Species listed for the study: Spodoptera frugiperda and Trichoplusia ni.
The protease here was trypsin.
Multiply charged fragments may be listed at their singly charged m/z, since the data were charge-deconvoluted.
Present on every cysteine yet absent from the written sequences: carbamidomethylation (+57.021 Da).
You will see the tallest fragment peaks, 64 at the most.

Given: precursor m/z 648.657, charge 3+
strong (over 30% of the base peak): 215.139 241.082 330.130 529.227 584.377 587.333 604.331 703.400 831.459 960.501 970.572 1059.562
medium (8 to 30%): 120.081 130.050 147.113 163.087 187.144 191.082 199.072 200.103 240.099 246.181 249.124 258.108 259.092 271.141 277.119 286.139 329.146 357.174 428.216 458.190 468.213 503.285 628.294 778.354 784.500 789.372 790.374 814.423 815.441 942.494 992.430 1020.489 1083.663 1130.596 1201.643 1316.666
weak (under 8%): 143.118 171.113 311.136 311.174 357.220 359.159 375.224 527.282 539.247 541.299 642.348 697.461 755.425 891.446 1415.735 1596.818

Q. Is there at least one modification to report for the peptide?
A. Yes. What should be reported: acetylation on the N-terminus.

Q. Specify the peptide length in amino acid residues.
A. It has 18 residues.

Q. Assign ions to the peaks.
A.
147.11  y1
246.18  y2
375.22  y3
503.29  y4
604.33  y5
703.40  y6
831.46  y7
960.50  y8
1059.56  y9
1130.60  y10
1201.64  y11
1316.67  y12
1415.74  y13
130.05  b1
259.09  b2
330.13  b3
458.19  b4
529.23  b5
628.29  b6
942.49  y8-H2O
1596.82  y15-H2O
241.08  b2-H2O
143.12  internal AV-CO
171.11  internal AV
200.10  internal AQ
240.10  internal EQ-H2O
258.11  internal EQ
271.14  internal AQA
286.14  internal AVD
311.14  internal EAQ-H2O
329.15  internal EAQ
359.16  internal TQE
428.22  internal AVEQ

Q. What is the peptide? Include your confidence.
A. [+42.0106]-SEAQAVDAAVEQVTQEVK (secure)

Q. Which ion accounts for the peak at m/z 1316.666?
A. For m/z 1316.666, the assignment is y12: the last 12 residues (DAAVEQVTQEVK), charge 1+.

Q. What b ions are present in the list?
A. b1, b2, b3, b4, b5 and b6.

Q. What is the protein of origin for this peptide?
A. Tubulin polymerization-promoting protein homolog (LOC113501280, A0A7E5WCP9, Trichoplusia ni), residues 2 to 19.